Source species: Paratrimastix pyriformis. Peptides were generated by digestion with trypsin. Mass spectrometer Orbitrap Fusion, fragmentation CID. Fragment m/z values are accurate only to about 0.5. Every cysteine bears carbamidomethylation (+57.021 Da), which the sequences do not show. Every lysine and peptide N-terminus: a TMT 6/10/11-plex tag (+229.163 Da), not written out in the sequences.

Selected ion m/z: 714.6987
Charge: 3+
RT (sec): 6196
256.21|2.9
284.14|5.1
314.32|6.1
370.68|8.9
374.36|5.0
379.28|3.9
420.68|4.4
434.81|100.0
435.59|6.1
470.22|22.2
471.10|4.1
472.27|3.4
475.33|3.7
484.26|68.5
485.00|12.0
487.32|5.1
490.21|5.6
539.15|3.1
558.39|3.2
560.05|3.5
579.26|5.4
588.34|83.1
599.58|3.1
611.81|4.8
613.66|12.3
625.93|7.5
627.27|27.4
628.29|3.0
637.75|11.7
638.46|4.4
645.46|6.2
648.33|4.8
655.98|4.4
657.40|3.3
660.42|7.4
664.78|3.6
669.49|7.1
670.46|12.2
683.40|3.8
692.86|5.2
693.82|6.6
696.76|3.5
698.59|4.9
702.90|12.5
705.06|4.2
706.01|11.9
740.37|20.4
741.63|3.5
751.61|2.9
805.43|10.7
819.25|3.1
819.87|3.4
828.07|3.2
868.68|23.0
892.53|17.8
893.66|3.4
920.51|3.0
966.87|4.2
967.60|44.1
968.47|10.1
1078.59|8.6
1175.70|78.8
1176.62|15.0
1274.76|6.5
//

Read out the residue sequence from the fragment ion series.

The precursor has m/z 714.6987 and charge 3+, which gives a neutral mass of 2141.074 Da.

The y ions, taken from the C-terminus, build up from water plus a proton (19.018):
y? 374.36: +355.34 = an unresolved gap
y? 487.32: +112.96 = L/I
y? 558.39: +71.07 = A
y? 645.46: +87.07 = S
y? 805.43: +159.97 = C(+57.02)
y? 892.53: +87.10 = S
y? 1078.59: +186.06 = W
y? 1175.70: +97.11 = P
y? 1274.76: +99.06 = V
Whole peptide (MH+) minus the last y ion: 867.32 = an unresolved gap

b fragments, read from the N-terminus, starting with one proton (1.007):
b2 490.21: +489.20 = a gap that fits E + M, or F + L/I, or L/I + M(+15.99), or P + Y, after taking off the terminal +229.16 (order open)
b3 627.27: +137.06 = H
b4 740.37: +113.10 = L/I
b5 868.68: +128.31 = Q
b6 967.60: +98.92 = V

From these steps alone: [489.20]HLQVPWSCSAL[355.34]. L stands for leucine or isoleucine, which have the same mass.

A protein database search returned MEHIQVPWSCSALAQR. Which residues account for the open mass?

[+229.1629]-ME weighs 489.246, for the gap of 489.20.
AQR weighs 355.197, for the gap of 355.34.
The peptide's calculated mass is 2141.071 Da.

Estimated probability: 0.99
Fragment ions:
434.81: b5++
588.34: y10++
1175.70: y10+
484.26: b6++
967.60: b6+
627.27: b3+
868.68: b5+
470.22: y4-NH3+
740.37: b4+
892.53: y8+
1176.62: y10+ 13C
637.75: y11++
805.43: y7+
968.47: b6+ 13C
370.68: b4++
1078.59: y9+
625.93: b8++
669.49: b9++
1274.76: y11+
645.46: y6+
490.21: b2+
487.32: y4+
374.36: y3+
471.10: y4-NH3+ 13C
893.66: y8+ 13C
558.39: y5+
628.29: b3+ 13C
920.51: b14++